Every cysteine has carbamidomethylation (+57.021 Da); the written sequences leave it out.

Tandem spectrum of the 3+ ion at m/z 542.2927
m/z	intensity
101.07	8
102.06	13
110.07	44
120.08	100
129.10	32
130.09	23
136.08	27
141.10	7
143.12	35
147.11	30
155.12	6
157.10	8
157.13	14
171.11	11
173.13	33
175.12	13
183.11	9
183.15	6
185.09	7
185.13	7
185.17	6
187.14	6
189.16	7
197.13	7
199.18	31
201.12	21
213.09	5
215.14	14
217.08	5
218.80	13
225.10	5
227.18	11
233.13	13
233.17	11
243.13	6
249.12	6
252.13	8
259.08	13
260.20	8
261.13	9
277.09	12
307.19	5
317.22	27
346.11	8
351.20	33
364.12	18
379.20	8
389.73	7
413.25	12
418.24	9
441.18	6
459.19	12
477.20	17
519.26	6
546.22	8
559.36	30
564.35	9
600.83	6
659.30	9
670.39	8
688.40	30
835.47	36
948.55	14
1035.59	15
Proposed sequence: LSEM[+15.9949]LSLFEK[+114.0429]GLK (0.99)
Modifications: oxidation on M4 and a diglycine remnant of ubiquitin on K10
Calculated mass: 1623.8542 Da
Matched intensity: 63%
From protein: F-box/LRR-repeat protein 5 (FBXL5, Q9UKA1)
Position in protein: 85-97
Organism: Homo sapiens
Observed mass: 1623.856 Da
Order not shown by the fragments: L1-S2, E3-M4
Identified fragments:
101.07	8	none
102.06	13	imm E
110.07	44	none
120.08	100	imm F
129.10	32	y(1)-H2O
130.09	23	y(1)-NH3
136.08	27	none
141.10	7	none
143.12	35	int(GL-CO)
147.11	30	y(1)
155.12	6	none
157.10	8	none
157.13	14	none
171.11	11	int(GL)
173.13	33	a(2)
175.12	13	none
183.11	9	b(2)-H2O
183.15	6	none
185.09	7	none
185.13	7	none
185.17	6	none
187.14	6	none
189.16	7	none
197.13	7	none
199.18	31	none
201.12	21	b(2)
213.09	5	none
215.14	14	none
217.08	5	int(SE)
218.80	13	none
225.10	5	none
227.18	11	none
233.13	13	int(M[+15.9949]L-CO)
233.17	11	none
243.13	6	none
249.12	6	none
252.13	8	none
259.08	13	int(EM[+15.9949]-H2O)
260.20	8	y(2)
261.13	9	int(M[+15.9949]L)
277.09	12	int(EM[+15.9949])
307.19	5	none
317.22	27	y(3)
346.11	8	int(SEM[+15.9949]-H2O)
351.20	33	none
364.12	18	int(SEM[+15.9949])
379.20	8	none
389.73	7	none
413.25	12	int(K[+114.0429]GL)
418.24	9	y(6)++
441.18	6	none
459.19	12	b(4)-H2O
477.20	17	b(4)
519.26	6	int(FEK[+114.0429])
546.22	8	none
559.36	30	y(4)
564.35	9	none
600.83	6	none
659.30	9	b(6)-H2O
670.39	8	y(5)-H2O
688.40	30	y(5)
835.47	36	y(6)
948.55	14	y(7)
1035.59	15	y(8)

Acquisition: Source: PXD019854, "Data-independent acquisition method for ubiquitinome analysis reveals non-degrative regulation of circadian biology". Sample source (organism): Homo sapiens. Proteins were subjected to digestion with trypsin. Instrument = Q Exactive; fragmentation = HCD.